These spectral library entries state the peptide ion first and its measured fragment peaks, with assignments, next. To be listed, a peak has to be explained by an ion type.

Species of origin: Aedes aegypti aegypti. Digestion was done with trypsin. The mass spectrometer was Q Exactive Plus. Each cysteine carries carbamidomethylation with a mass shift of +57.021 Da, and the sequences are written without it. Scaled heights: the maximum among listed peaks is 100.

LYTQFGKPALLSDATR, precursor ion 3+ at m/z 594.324
101.071 5 imm(Q)
120.081 8 imm(F)
136.076 72 imm(Y)
141.102 6 int PA-CO
169.097 9 int PA
175.119 7 y1
186.124 21 int GK
212.102 5 int TQ-H2O
230.113 28 int TQ
248.138 3 int QF-CO
249.159 59 a2
265.118 4 int YT
276.133 2 int QF
277.154 21 b2
282.180 8 int PAL
333.191 13 int FGK
347.203 22 y3
375.165 4 int YTQ-H2O
377.181 5 int TQF
378.199 4 b3
393.175 2 int YTQ
434.202 3 int TQFG
444.223 2 y4-H2O
462.230 11 y4
472.265 9 y9++
488.253 2 b4-H2O
536.310 4 y10++
549.262 48 y5
564.822 3 y11++
638.356 12 y12++
662.346 29 y6
693.382 5 y13-H2O++
693.874 9 y13-NH3++
702.386 4 y13++
752.908 18 y14++
758.404 3 y7-NH3
775.430 13 y7
834.438 5 y15++
834.935 6 y15++ M+1
846.469 9 y8
925.510 2 y9-H2O
926.498 3 y9-NH3
943.518 100 y9
1071.609 3 y10
1128.637 11 y11
1275.703 10 y12
Assignment confidence: 0.99